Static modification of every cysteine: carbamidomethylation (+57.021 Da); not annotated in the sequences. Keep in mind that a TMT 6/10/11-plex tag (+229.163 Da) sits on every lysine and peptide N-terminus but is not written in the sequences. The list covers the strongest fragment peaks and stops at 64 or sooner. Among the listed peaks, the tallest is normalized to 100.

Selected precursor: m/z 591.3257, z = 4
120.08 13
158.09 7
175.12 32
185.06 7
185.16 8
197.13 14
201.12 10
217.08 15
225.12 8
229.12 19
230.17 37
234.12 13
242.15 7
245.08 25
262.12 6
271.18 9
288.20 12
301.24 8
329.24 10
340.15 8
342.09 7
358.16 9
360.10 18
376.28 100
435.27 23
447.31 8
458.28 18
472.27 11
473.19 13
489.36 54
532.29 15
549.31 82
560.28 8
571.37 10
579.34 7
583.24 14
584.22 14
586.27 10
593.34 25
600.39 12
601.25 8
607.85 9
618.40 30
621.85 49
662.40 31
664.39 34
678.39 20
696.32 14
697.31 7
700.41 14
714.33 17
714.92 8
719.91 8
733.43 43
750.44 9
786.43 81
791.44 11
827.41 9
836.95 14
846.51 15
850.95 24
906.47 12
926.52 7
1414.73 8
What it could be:
* VELESRLEGLTDEINFLR (confidence 99%)
Modifications: only the fixed ones
Elemental formula: C101[13C]4H173N26[15N]O34
Calculated monoisotopic mass: 2361.2743 Da
Error: -0.2 ppm
Share of listed intensity explained: 53%
Bond coverage: 15 of 17
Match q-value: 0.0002
Protein: Keratin, type II cytoskeletal 8 (KRT8, P05787)
Organism: Homo sapiens
Peak assignments: 175.12: y1 | 288.20: y2 | 435.27: y3 | 549.31: y4 | 662.40: y5 | 791.44: y6 | 906.47: y7 | 329.24: b1 | 458.28: b2 | 571.37: b3 | 700.41: b4 | 472.27: b6(2+) | 593.34: b8(2+) | 621.85: b9(2+) | 678.39: b10(2+) | 786.43: b12(2+) | 850.95: b13(2+) | 158.09: y1-17 | 271.18: y2-17 | 532.29: y4-17 | 926.52: b6-17 | 719.91: b11-18(2+) | 301.24: a1 | 217.08: internal ES | 234.12: internal NF-28 | 245.08: internal DE | 262.12: internal NF | 340.15: internal DEI-18 | 358.16: internal DEI | 120.08: imm F | 230.17: cleaved tag

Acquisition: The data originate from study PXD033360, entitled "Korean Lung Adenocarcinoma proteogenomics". The biological source of the sample is Homo sapiens. Sample details: material: lung tissue; clinical group: never-smoker lung adenocarcinoma without EGFR or ALK alteration; extract: tryptic peptides, high-pH reversed-phase fraction, global proteome; fraction: 10. The sample was digested using trypsin. The fragmentation method was HCD, and the measurements were made on Q Exactive.